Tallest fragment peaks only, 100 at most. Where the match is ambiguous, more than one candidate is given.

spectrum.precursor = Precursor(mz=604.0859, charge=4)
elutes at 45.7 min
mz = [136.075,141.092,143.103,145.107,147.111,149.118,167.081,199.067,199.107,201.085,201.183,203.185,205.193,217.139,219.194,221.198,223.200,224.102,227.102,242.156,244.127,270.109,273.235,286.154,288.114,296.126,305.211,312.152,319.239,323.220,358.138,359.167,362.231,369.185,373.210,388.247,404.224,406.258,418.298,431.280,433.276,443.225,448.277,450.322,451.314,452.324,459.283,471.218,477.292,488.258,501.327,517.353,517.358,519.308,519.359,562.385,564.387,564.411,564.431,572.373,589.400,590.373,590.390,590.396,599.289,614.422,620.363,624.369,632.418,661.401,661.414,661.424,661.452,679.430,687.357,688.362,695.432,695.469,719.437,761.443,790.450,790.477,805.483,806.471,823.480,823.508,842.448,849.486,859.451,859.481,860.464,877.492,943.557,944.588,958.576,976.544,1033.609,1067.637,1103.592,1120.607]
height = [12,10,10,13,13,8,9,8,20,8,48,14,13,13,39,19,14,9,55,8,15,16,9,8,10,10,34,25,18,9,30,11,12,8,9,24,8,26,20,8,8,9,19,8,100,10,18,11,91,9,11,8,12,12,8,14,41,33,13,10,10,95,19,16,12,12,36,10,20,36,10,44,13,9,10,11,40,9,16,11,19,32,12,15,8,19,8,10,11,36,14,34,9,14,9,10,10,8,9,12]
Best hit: [iTRAQ8plex]-TALAESVGSPEMLQMLK[iTRAQ8plex]
P(correct): 99%
Mods: an iTRAQ 8-plex tag on the N-terminus and an iTRAQ 8-plex tag on K17
Molecular formula: C91[13C]14H181N25[15N]2O32S2
Monoisotopic mass: 2412.3218 Da
Precursor error: -3.0 ppm
Protein: Tumor necrosis factor receptor type 1-associated DEATH domain protein (TRADD, A0ABI7W9V1)
Position in protein: 114-130
Organism: Felis catus
Order taken from the database: G8-S9, P10-E11, M12-L13
Explained peaks:
internal-SVG	244.127
cleaved tag	305.211
internal-PEM	358.138
b1	406.258
y1	451.314
b2-H2O	459.283
b2	477.292
a3	562.385
y2	564.411
b3-H2O	572.373
b3	590.390
b4	661.414
y3	695.432
b5	790.450
y4-H2O	805.483
y4-NH3	806.471
y4	823.508
b6-H2O	859.481
b6	877.492
b7	976.544
y6	1067.637
b9	1120.607

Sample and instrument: The sample derives from Felis catus. Cats were orally infected with Toxoplasma gondii PRU cysts or given PBS, and six organs were harvested on day 7 post-infection. iTRAQ 8-plex proteomics compared infected and control cats in each organ. Enzyme: trypsin. Mass spectrometer: TripleTOF 5600.